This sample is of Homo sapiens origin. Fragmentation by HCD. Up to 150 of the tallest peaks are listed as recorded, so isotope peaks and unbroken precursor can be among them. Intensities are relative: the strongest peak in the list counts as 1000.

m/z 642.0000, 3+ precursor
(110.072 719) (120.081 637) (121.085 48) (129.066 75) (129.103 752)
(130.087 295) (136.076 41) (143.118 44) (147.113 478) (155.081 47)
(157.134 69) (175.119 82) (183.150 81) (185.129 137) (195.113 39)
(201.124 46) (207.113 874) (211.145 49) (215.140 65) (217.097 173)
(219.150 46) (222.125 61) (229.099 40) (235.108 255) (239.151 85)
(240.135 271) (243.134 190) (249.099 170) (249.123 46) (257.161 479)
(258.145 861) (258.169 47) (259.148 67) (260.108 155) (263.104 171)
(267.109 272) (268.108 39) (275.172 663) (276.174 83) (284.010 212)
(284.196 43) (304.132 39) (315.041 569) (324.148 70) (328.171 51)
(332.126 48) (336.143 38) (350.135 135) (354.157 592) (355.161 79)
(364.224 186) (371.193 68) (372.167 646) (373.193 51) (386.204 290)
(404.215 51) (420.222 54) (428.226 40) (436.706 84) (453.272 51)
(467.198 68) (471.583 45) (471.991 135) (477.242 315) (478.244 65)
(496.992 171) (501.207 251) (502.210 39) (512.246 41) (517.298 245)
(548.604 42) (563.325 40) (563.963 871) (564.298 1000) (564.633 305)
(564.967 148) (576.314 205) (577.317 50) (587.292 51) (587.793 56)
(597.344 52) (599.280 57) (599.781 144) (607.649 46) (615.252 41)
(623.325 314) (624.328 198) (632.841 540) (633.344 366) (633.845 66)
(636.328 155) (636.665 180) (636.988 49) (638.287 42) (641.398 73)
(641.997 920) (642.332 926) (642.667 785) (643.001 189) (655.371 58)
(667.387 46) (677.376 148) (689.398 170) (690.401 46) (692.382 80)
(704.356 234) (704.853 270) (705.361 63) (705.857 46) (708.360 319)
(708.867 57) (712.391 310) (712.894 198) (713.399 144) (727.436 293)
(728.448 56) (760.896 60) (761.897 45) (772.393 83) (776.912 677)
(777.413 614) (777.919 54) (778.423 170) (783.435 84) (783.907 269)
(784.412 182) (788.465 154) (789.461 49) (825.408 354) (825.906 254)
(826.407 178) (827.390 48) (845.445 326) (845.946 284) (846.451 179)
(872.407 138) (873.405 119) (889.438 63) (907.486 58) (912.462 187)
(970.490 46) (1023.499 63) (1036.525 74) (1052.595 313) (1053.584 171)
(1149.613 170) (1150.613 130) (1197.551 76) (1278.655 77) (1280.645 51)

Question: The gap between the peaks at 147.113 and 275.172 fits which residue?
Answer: With a residue mass of 128.059, glutamine (Q) matches the gap of 128.059.

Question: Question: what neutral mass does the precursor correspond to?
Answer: 1922.978 Da, where the mass equals 3 times (m/z − 1.00728).

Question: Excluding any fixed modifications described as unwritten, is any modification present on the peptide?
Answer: No, there is none to report.

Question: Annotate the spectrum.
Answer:
* 147.113 = y1 +K
* 275.172 = y2 +Q
* 404.215 = y3 +E
* 517.298 = y4 +L
* 727.436 = y6 +PI
* 364.224 = y6^2+
* 1052.595 = y9 +PPM
* 655.371 = y11^2+ +TR
* 712.391 = y12^2+ +N
* 776.912 = y13^2+ +E
* 845.445 = y14^2+ +H
* 563.963 = y14^3+
* 235.108 = b2 +SF
* 372.167 = b3 +H
* 501.207 = b4 +E
* 615.252 = b5 +N
* 872.407 = b7 +TR
* 436.706 = b7^2+
* 1197.551 = b10 +PPM
* 599.280 = b10^2+
* 704.356 = b12^2+ +PI
* 760.896 = b13^2+ +L
* 825.408 = b14^2+ +E
* 889.438 = b15^2+ +Q
* 129.103 = y1-18
* 130.087 = y1-17
* 257.161 = y2-18
* 258.145 = y2-17
* 386.204 = y3-18
* 217.097 = b2-18
* 354.157 = b3-18
* 350.135 = b6-17^2+
* 207.113 = a2
* 636.328 = prec-17^3+
* 641.997 = prec^3+
* 183.150 = PI-28 internal
* 195.113 = PP internal
* 211.145 = PI internal
* 215.140 = LE-28 internal
* 229.099 = PM internal
* 243.134 = LE internal
* 249.099 = HE-18 internal
* 267.109 = HE internal
* 371.193 = LEQ internal
* 453.272 = PILE internal
* 110.072 = immonium H
* 120.081 = immonium F
* 121.085 = immonium F 13C
* 259.148 = y2-17 13C
* 276.174 = y2 13C
* 355.161 = b3-18 13C
* 502.210 = b4 13C
* 564.298 = y14^3+ 13C
* 564.633 = y14^3+ 13C2
* 564.967 = y14^3+ 13C3
* 636.665 = prec-17^3+ 13C
* 642.332 = prec^3+ 13C
* 642.667 = prec^3+ 13C2
* 643.001 = prec^3+ 13C3
* 704.853 = b12^2+ 13C
* 705.361 = b12^2+ 13C2
* 705.857 = b12^2+ 13C3
* 712.894 = y12^2+ 13C
* 713.399 = y12^2+ 13C2
* 777.413 = y13^2+ 13C
* 777.919 = y13^2+ 13C2
* 825.906 = b14^2+ 13C
* 826.407 = b14^2+ 13C2
* 845.946 = y14^2+ 13C
* 846.451 = y14^2+ 13C2
* 873.405 = b7 13C

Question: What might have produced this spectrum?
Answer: SFHENTRPPMPILEQK
Confidence in the match: almost certain